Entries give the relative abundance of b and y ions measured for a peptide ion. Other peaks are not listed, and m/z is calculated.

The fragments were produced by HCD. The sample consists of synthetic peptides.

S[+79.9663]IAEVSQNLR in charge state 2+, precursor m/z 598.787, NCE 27
175.119	14	y1
281.090	20	b2
288.203	5	y2
352.127	18	b3
402.246	9	y3
458.746	7	y8^2
481.169	13	b4
530.305	13	y4
617.337	100	y5
716.405	80	y6
845.448	87	y7
916.485	80	y8

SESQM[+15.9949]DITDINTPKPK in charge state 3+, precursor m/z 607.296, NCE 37
147.113	9	y1
217.082	87	b2
235.160	4	y4^2
244.166	100	y2
285.684	2	y5^2
304.114	6	b3
372.261	13	y3
399.248	3	y7^2
432.173	7	b4
456.761	1	y8^2
469.313	80	y4
507.285	6	y9^2
563.827	1	y10^2
570.361	30	y5
579.208	6	b5
621.340	2	y11^2
684.404	53	y6
694.235	20	b6
694.858	3	y12^2
797.488	26	y7
807.319	9	b7
908.367	1	b8
912.515	34	y8
1013.563	60	y9
1023.394	4	b9
1126.647	7	y10
1241.674	10	y11
1388.709	2	y12

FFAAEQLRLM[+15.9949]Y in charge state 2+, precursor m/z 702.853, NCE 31
182.081	11	y1
295.144	100	b2
329.117	9	y2
366.181	54	b3
437.218	7	b4
442.201	5	y3
482.256	2	b8^2
520.266	1	y8^2
538.798	2	b9^2
555.784	2	y9^2
566.261	2	b5
598.302	25	y4
612.316	2	b10^2
694.320	2	b6
711.386	22	y5
839.444	29	y6
963.505	9	b8
968.487	34	y7
1039.524	43	y8
1076.589	5	b9
1110.561	66	y9
1257.630	5	y10

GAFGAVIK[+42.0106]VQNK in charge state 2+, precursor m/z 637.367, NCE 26
129.066	3	b2
147.113	5	y1
261.156	16	y2
276.134	18	b3
333.156	12	b4
386.240	3	y6^2
389.214	18	y3
404.193	36	b5
435.774	4	y7^2
471.293	1	y8^2
488.283	32	y4
499.803	2	y9^2
503.261	30	b6
573.338	18	y10^2
616.345	9	b7
658.388	58	y5
771.472	100	y6
786.451	8	b8
870.541	63	y7
885.519	6	b9
941.578	21	y8
998.599	43	y9
1013.578	2	b10
1145.668	4	y10

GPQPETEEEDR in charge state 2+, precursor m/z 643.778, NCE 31
155.081	7	b2
175.119	4	y1
283.140	9	b3
290.146	3	y2
419.188	2	y3
502.712	7	y8^2
548.231	4	y4
677.274	4	y5
778.321	8	y6
907.364	4	y7
1004.417	100	y8
1132.475	5	y9

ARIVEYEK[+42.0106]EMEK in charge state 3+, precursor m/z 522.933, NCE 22
147.113	18	y1
276.155	10	y2
285.174	15	b5^2
341.230	8	b3
353.676	21	y5^2
366.706	11	b6^2
407.196	12	y3
418.197	15	y6^2
431.227	15	b7^2
440.298	34	b4
499.729	29	y7^2
516.280	14	b8^2
536.238	43	y4
569.341	100	b5
580.801	14	b9^2
646.321	3	b10^2
706.344	87	y5
710.842	9	b11^2
732.404	43	b6
835.387	37	y6
861.446	14	b7
998.450	18	y7
1160.595	4	b9

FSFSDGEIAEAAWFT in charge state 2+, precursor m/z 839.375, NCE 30
120.066	7	y1
235.108	19	b2
267.134	100	y2
382.176	3	b3
453.213	10	y3
469.208	4	b4
584.235	5	b5
641.257	2	b6
770.299	16	b7
795.367	2	y7
883.383	15	b8
954.420	11	b9
1083.463	13	b10
1154.500	10	b11
1225.537	17	b12

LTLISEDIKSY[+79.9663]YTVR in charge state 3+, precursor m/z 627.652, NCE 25
215.139	20	b2
328.223	4	b3
441.307	3	b4
498.731	2	y7^2
555.273	10	y8^2
612.787	3	y9^2
677.308	6	y10^2
720.824	65	y11^2
772.409	2	b7
777.366	58	y12^2
781.328	1	y5
833.908	100	y13^2
868.360	4	y6
884.432	36	y14^2
996.455	2	y7
1109.539	1	y8

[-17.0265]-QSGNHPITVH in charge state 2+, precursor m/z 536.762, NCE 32
156.077	100	y1
255.145	12	y2
352.198	7	y6^2
356.193	10	y3
409.693	1	b8^2
437.730	1	y8^2
469.277	3	y4
507.195	37	b5
566.330	34	y5
604.247	2	b6
703.389	2	y6
717.331	10	b7
818.379	9	b8
917.448	12	b9

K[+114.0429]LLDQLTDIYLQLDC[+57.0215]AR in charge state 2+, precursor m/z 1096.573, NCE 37
175.119	23	y1
246.156	8	y2
356.229	29	b2
406.187	100	y3
469.313	49	b3
521.214	25	y4
584.340	14	b4
634.298	29	y5
712.399	10	b5
762.356	35	y6
825.483	5	b6
875.440	42	y7
1038.504	79	y8
1041.557	6	b8
1151.588	86	y9
1266.615	47	y10
1367.662	88	y11
1480.746	47	y12
1608.805	27	y13
1723.832	30	y14
1836.916	19	y15
1950.000	4	y16